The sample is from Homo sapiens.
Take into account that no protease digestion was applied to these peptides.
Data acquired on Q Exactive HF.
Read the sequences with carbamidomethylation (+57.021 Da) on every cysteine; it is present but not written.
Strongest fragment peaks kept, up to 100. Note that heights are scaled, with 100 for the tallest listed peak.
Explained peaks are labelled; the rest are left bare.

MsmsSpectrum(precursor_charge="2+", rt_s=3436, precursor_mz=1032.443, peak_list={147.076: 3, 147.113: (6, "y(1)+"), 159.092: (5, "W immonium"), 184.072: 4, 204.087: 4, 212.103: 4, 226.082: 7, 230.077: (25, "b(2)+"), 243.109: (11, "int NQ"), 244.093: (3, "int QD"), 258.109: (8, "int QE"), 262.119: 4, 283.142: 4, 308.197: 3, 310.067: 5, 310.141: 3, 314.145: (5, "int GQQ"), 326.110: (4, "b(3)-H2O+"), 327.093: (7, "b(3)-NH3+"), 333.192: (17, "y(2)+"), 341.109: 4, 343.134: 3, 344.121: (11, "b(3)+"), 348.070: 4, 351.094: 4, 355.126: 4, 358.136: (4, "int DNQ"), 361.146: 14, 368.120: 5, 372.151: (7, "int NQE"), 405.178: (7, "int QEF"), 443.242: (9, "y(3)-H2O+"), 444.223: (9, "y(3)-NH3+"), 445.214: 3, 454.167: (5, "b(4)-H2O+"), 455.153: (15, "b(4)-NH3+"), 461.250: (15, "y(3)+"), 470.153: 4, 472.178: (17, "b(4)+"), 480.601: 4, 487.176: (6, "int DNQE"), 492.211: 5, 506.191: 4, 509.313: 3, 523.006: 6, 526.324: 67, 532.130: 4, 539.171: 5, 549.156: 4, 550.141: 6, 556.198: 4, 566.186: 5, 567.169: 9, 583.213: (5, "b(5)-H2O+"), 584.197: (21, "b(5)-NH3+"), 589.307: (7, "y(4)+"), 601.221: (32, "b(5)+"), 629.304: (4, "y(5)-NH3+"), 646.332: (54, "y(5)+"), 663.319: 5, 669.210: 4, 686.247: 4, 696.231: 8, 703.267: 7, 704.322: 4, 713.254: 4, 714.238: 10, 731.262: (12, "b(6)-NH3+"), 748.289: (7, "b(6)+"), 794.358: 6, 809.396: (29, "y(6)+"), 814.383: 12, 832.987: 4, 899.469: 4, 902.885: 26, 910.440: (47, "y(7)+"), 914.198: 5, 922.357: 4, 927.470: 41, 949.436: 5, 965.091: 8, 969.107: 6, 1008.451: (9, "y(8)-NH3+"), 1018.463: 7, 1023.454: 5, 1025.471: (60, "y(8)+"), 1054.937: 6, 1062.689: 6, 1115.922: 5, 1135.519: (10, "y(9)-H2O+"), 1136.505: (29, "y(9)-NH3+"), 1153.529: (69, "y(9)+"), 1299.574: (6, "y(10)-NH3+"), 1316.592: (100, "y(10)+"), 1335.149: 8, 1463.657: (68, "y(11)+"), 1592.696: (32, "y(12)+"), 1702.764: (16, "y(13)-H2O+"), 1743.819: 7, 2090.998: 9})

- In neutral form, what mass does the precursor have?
  2062.871 Da; that is (m/z − 1.00728) times 2.

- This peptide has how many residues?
  The peptide has 16 residues.

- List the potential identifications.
  NDNQEFYQDTYGQQWK
How sure: very strong, 99%
Could also be: n/a

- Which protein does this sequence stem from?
  Heterogeneous nuclear ribonucleoprotein R (HNRNPR, O43390), residues 618 to 633.

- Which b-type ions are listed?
  b2, b3, b4, b5 and b6.

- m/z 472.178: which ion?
  Ion b(4)+ is the peak at m/z 472.178: the first 4 residues (NDNQ), charge 1+.